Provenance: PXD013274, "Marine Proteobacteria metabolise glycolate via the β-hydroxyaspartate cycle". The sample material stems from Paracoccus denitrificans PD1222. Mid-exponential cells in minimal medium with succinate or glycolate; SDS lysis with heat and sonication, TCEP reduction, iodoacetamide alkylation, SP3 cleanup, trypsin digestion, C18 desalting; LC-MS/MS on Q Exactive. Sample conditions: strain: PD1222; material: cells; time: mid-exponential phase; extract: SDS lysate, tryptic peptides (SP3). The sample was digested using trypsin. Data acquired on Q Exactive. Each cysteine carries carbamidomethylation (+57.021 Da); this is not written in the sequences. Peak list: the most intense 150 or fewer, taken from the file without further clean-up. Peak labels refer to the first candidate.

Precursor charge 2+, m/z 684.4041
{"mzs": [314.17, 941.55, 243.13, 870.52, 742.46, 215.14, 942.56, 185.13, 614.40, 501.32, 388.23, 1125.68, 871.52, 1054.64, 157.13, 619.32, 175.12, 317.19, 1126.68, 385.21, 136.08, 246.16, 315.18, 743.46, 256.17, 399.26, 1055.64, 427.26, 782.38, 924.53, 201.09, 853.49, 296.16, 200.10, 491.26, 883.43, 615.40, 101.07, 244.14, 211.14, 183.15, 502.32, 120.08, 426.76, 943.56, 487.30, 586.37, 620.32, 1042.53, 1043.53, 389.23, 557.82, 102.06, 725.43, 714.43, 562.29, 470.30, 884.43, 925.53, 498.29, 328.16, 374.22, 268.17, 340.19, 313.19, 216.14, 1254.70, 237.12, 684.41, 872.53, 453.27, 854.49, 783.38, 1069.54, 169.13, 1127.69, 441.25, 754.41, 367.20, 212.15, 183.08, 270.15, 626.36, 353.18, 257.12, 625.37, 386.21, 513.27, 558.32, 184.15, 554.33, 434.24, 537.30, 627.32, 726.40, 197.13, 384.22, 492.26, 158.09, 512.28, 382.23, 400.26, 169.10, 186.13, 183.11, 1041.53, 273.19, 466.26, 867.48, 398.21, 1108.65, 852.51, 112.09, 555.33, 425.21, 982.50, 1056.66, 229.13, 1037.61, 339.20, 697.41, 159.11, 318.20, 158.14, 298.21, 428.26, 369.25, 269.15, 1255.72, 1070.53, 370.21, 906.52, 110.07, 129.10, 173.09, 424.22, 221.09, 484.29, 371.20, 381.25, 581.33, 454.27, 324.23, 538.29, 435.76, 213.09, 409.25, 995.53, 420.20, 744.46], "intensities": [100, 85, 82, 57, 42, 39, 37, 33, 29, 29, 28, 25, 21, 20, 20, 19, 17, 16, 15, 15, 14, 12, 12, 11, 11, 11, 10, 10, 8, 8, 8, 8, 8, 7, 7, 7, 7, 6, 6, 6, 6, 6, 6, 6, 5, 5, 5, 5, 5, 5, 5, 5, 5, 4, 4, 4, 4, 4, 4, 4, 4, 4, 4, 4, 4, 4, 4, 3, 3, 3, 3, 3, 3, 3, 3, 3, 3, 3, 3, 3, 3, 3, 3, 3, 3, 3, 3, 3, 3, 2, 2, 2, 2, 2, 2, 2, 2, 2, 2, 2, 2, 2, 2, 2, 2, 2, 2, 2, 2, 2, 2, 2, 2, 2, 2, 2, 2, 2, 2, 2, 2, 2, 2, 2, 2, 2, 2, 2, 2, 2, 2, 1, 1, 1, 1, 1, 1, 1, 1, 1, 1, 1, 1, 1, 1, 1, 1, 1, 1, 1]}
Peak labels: 314.17 b3, 941.55 y9, 243.13 b2, 870.52 y8, 742.46 y7, 215.14 a2, 942.56 y9 M+1, 614.40 y6, 501.32 y5, 388.23 y4, 1125.68 y11, 871.52 y8 M+1, 1054.64 y10, 175.12 y1, 317.19 y3, 1126.68 y11 M+1, 385.21 int. EALA, 246.16 y2, 315.18 b3 M+1, 743.46 y7 M+1, 399.26 a4, 1055.64 y10 M+1, 427.26 b4, 924.53 y9-17, 201.09 int. EA, 853.49 y8-17, 296.16 b3-18, 200.10 int. AQ, 615.40 y6 M+1, 101.07 imm Q, 244.14 b2 M+1, 502.32 y5 M+1, 943.56 y9 M+2, 389.23 y4 M+1, 102.06 imm E, 725.43 y7-17, 470.30 a5, 925.53 y9-17 M+1, 498.29 b5, 328.16 int. AQQ, 313.19 int. LAQ, 216.14 a2 M+1, 872.53 y8 M+2, 854.49 y8-17 M+1, 1127.69 y11 M+2, 441.25 int. LAQQ, 754.41 b7, 183.08 int. EA-18, 626.36 b6, 257.12 int. QQ, 386.21 int. EALA M+1, 384.22 int. ALAQ, 158.09 y1-17, 400.26 a4 M+1, 1108.65 y11-17, 112.09 imm R-17, 229.13 y2-17, 1037.61 y10-17, 318.20 y3 M+1, 298.21 int. LLA, 428.26 b4 M+1, 369.25 int. LLAA, 370.21 int. QQL, 173.09 int. EA-28, 484.29 y5-17, 435.76 y8(2+), 409.25 b4-18, 744.46 y7 M+2
Assignment: LEALAQQLLAAAR
Assignment confidence: near certain
Other candidates: none in contention
Protein match: Peptidase U62, modulator of DNA gyrase (Pden_2687, A1B5I0) | Residues: 7-19 | Residues the ladder does not order: L1-E2
Another precursor seems to contribute: ALAPLGPDFVSVTYGAGGTTR/3 at m/z 684.03, with 185.13 b2, 256.17 b3, 434.24 y4, 491.26 y5, 562.29 y6, 619.32 y7, 782.38 y8, 883.43 y9